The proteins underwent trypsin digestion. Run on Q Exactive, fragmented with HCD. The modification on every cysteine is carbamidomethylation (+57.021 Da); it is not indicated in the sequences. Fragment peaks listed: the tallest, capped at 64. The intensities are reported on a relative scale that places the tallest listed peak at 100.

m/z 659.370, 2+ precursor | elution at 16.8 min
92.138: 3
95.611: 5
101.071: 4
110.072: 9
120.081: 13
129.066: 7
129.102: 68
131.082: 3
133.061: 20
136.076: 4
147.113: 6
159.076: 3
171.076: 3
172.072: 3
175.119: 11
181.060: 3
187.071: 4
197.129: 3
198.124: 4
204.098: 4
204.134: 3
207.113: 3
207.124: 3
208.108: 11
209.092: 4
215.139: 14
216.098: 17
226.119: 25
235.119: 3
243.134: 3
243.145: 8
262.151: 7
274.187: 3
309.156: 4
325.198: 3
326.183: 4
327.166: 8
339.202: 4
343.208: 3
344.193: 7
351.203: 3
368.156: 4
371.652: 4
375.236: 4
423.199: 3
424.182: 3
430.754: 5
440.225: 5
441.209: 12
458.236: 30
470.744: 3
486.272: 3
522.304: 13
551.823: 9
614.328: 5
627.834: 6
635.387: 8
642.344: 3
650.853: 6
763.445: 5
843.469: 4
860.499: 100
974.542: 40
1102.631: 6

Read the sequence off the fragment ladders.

Given a precursor m/z of 659.370 and a charge of 2+, the neutral mass equals 1316.725 Da.

y ladder, read from the C-terminal end, beginning with water plus a proton (19.018):
y1 175.119: +156.101 = R
y2 262.151: +87.032 = S
y3 375.236: +113.085 = L/I
y4 522.304: +147.068 = F
y5 635.387: +113.083 = L/I
y6 763.445: +128.058 = Q
y7 860.499: +97.054 = P
y8 974.542: +114.043 = N
y9 1102.631: +128.089 = K
MH+ minus the last y ion: 215.10 = a gap (could be N + T, or Q + S, in either order)

The b series is read from the N-terminus and starts from a proton (1.007):
b2 216.098: +215.091 = a gap (could be N + T, or Q + S, in either order)
b3 344.193: +128.095 = K
b4 458.236: +114.043 = N

Partial sequence: <215.091>KNPQLFLSR. Each L may be isoleucine.

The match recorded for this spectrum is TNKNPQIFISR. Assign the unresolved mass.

TN weighs 215.091, for the gap of 215.091.
Total: 1316.720 Da calculated, 1316.725 Da from the precursor.

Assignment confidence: 0.99
Ion assignments:
| m/z | ion |
|---|---|
| 101.071 | Q immonium |
| 120.081 | F immonium |
| 175.119 | y1 |
| 198.124 | int. PQ-CO |
| 216.098 | b2 |
| 226.119 | int. PQ |
| 243.145 | int. NK |
| 262.151 | y2 |
| 326.183 | b3-H2O |
| 327.166 | b3-NH3 |
| 339.202 | int. PQI |
| 344.193 | b3 |
| 375.236 | y3 |
| 430.754 | y7++ |
| 440.225 | b4-H2O |
| 441.209 | b4-NH3 |
| 458.236 | b4 |
| 486.272 | int. PQIF |
| 522.304 | y4 |
| 551.823 | y9++ |
| 635.387 | y5 |
| 650.853 | precursor-NH3++ |
| 763.445 | y6 |
| 843.469 | y7-NH3 |
| 860.499 | y7 |
| 974.542 | y8 |
| 1102.631 | y9 |